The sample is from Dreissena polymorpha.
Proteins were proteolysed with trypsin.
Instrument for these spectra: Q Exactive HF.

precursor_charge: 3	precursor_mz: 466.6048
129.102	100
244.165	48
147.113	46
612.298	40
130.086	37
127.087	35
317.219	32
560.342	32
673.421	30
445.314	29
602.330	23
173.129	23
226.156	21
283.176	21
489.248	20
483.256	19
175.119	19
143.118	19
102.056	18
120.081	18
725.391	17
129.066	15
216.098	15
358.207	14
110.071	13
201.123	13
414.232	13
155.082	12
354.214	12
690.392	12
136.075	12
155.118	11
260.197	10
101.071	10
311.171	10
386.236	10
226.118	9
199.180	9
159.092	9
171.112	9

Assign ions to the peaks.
{"147.113": "y1+", "260.197": "y2+", "317.219": "y3+", "445.314": "y4+", "560.342": "y5+", "673.421": "y6+", "155.082": "b2+", "283.176": "b3+", "354.214": "b4+", "483.256": "b5+", "612.298": "b6+", "129.102": "y1-H2O+", "130.086": "y1-NH3+", "127.087": "a2+", "143.118": "int GL-CO", "171.112": "int GL", "226.156": "int PK", "414.232": "int LDKG", "102.056": "imm(E)"}

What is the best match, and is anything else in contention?
GPKAEEILDKGLK [0.99]

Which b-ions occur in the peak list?
b2, b3, b4, b5 and b6.